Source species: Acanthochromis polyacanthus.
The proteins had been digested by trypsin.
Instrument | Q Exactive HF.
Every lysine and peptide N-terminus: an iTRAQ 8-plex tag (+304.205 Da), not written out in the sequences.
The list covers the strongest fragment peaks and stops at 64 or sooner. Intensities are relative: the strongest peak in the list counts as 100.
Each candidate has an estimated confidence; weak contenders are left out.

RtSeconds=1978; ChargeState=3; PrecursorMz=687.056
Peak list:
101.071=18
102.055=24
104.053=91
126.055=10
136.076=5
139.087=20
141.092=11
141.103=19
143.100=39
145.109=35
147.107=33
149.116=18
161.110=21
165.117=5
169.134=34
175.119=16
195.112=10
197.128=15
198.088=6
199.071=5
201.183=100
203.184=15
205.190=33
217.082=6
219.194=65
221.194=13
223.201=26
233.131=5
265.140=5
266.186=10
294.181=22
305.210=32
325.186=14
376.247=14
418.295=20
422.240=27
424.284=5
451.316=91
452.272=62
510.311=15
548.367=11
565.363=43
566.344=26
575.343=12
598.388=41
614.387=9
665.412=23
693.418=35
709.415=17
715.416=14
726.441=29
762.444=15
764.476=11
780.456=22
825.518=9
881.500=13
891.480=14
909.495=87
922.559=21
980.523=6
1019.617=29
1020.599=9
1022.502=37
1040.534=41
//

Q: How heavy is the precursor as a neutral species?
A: With 1.00728 as the proton mass, (m/z − 1.00728) × 3 = 2058.146 Da.

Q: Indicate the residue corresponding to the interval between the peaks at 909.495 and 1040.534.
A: gap=131.039; residue=methionine (M); residue mass=131.040

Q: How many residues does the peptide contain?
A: Length: 12 residues.

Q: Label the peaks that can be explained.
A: 451.32: y1 +K, 598.39: y2 +F, 726.44: y3 +Q, 825.52: y4 +V, 922.56: y5 +P, 1019.62: y6 +P, 510.31: y6 2+, 452.27: b1 +F, 565.36: b2 +L, 693.42: b3 +Q, 780.46: b4 +S, 909.50: b5 +E, 1040.53: b6 +M, 709.42: y3-NH3, 762.44: b4-H2O, 891.48: b5-H2O, 424.28: a1, 881.50: a5, 169.13: int(PV-CO), 195.11: int(PP), 197.13: int(PV), 199.07: int(SE-H2O), 217.08: int(SE), 294.18: int(PPV), 325.19: int(PVQ), 422.24: int(PPVQ), 101.07: Imm-Q, 102.06: Imm-E, 104.05: Imm-M, 305.21: whole tag

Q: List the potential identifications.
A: FLQSEMPPVQFK
How sure: confident, 99%
Other possibilities: none

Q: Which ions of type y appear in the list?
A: y1, y2, y3, y4, y5 and y6.

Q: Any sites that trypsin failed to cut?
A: None present.

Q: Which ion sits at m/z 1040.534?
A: For m/z 1040.534, the assignment is b6: the first 6 residues (FLQSEM), charge 1+.